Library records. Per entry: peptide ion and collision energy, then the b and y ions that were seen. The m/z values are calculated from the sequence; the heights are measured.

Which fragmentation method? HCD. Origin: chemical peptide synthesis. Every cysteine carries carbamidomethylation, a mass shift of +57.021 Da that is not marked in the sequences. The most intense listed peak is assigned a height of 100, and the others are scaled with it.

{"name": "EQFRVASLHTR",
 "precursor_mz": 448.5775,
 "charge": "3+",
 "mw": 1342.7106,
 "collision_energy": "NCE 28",
 "peakList": [[175.1190,8,"y1"],[207.1164,35,"y3²⁺"],[258.1085,5,"b2"],[263.6584,10,"y4²⁺"],[276.1666,30,"y2"],[307.1745,14,"y5²⁺"],[330.6768,3,"b5²⁺"],[342.6930,6,"y6²⁺"],[392.2272,1,"y7²⁺"],[409.7114,2,"b7²⁺"],[413.2256,78,"y3"],[470.2778,14,"y8²⁺"],[526.3096,21,"y4"],[543.8120,100,"y9²⁺"],[561.2780,3,"b4"],[585.3067,3,"b10²⁺"],[607.8412,28,"y10²⁺"],[613.3416,58,"y5"],[660.3464,3,"b5"],[684.3787,14,"y6"],[731.3835,4,"b6"],[818.4155,12,"b7"],[931.4996,9,"b8"]]}

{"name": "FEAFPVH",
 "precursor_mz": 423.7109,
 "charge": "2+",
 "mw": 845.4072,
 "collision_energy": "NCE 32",
 "peakList": [[156.0768,100,"y1"],[255.1452,9,"y2"],[277.1183,28,"b2"],[348.1554,9,"b3"],[352.1979,78,"y3"],[499.2664,13,"y4"],[570.3035,14,"y5"],[699.3461,6,"y6"]]}

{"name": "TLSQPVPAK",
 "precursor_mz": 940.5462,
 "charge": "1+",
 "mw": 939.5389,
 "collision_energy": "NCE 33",
 "peakList": [[147.1128,8,"y1"],[215.1390,23,"b2"],[218.1499,6,"y2"],[302.1711,5,"b3"],[315.2027,100,"y3"],[414.2711,2,"y4"],[430.2296,15,"b4"],[511.3239,38,"y5"],[527.2824,10,"b5"],[626.3508,11,"b6"],[726.4145,6,"y7"],[794.4407,2,"b8"]]}

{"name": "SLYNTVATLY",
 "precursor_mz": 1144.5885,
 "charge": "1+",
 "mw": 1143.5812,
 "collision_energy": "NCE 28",
 "peakList": [[201.1234,20,"b2"],[295.1652,9,"y2"],[364.1867,25,"b3"],[396.2129,5,"y3"],[467.2500,6,"y4"],[478.2296,46,"b4"],[566.3184,6,"y5"],[579.2773,100,"b5"],[667.3661,3,"y6"],[678.3457,62,"b6"],[749.3828,29,"b7"],[850.4305,26,"b8"],[963.5146,9,"b9"]]}

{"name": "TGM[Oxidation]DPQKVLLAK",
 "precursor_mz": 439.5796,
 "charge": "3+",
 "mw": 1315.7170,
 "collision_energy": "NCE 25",
 "peakList": [[147.1128,10,"y1"],[159.0764,11,"b2"],[218.1499,9,"y2"],[306.1118,3,"b3"],[331.2340,8,"y3"],[336.2444,3,"y6²⁺"],[387.6762,1,"b7²⁺"],[421.1388,26,"b4"],[437.2104,3,"b8²⁺"],[444.3181,13,"y4"],[448.8000,100,"y8²⁺"],[493.7524,2,"b9²⁺"],[506.3135,11,"y9²⁺"],[543.3865,10,"y5"],[579.8312,31,"y10²⁺"],[608.3419,86,"y11²⁺"],[646.2501,3,"b6"],[671.4814,7,"y6"],[774.3451,2,"b7"],[799.5400,2,"y7"],[873.4135,2,"b8"],[896.5928,3,"y8"],[986.4976,1,"b9"]]}

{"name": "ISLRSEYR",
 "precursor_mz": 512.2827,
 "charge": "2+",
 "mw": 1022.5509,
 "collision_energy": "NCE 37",
 "peakList": [[175.1190,46,"y1"],[201.1234,18,"b2"],[338.1823,100,"y2"],[412.2247,11,"y6²⁺"],[455.7407,11,"y7²⁺"],[467.2249,4,"y3"],[470.3085,7,"b4"],[554.2569,32,"y4"],[557.3406,4,"b5"],[686.3832,64,"b6"],[849.4465,14,"b7"]]}

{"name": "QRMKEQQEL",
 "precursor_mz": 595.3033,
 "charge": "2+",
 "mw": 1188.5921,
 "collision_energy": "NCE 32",
 "peakList": [[132.1019,32,"y1"],[285.1670,39,"b2"],[401.2054,44,"b6²⁺"],[416.2075,50,"b3"],[465.2347,47,"b7²⁺"],[529.7560,100,"b8²⁺"],[544.3024,60,"b4"],[673.3450,78,"b5"],[801.4036,91,"b6"],[929.4622,32,"b7"]]}

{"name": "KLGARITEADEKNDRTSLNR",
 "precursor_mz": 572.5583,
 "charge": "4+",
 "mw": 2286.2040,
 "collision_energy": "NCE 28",
 "peakList": [[552.2994,5,"y9²⁺"],[616.8207,10,"y10²⁺"],[682.6823,85,"y18³⁺"],[720.3770,100,"y19³⁺"]]}

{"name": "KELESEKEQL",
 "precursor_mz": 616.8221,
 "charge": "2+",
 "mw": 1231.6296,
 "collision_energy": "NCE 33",
 "peakList": [[132.1019,10,"y1"],[258.1448,39,"b2"],[260.1605,24,"y2"],[371.2289,31,"b3"],[389.2031,6,"y3"],[487.2455,20,"b8²⁺"],[500.2715,33,"b4"],[517.2980,39,"y4"],[551.2748,47,"b9²⁺"],[587.3035,22,"b5"],[646.3406,16,"y5"],[716.3461,100,"b6"],[733.3727,82,"y6"],[862.4153,49,"y7"],[973.4836,51,"b8"],[975.4993,71,"y8"],[1101.5422,4,"b9"],[1104.5419,43,"y9"]]}

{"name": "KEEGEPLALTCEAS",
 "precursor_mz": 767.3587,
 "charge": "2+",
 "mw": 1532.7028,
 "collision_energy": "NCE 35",
 "peakList": [[106.0499,16,"y1"],[177.0870,15,"y2"],[258.1448,9,"b2"],[306.1296,4,"y3"],[387.1874,10,"b3"],[392.1978,8,"b7²⁺"],[427.7163,20,"b8²⁺"],[444.2089,4,"b4"],[466.1602,10,"y4"],[484.2584,9,"b9²⁺"],[534.7822,12,"b10²⁺"],[567.2079,4,"y5"],[573.2515,59,"b5"],[670.3043,11,"b6"],[783.3883,35,"b7"],[854.4254,100,"b8"],[961.4659,3,"y9"],[967.5095,48,"b9"],[1068.5571,18,"b10"],[1228.5878,6,"b11"]]}

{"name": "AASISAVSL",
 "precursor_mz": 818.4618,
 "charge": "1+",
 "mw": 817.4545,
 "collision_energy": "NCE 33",
 "peakList": [[132.1019,2,"y1"],[143.0815,23,"b2"],[219.1339,45,"y2"],[230.1135,100,"b3"],[318.2024,11,"y3"],[343.1976,23,"b4"],[389.2395,2,"y4"],[430.2296,38,"b5"],[476.2715,5,"y5"],[501.2667,35,"b6"],[600.3351,10,"b7"],[687.3672,2,"b8"]]}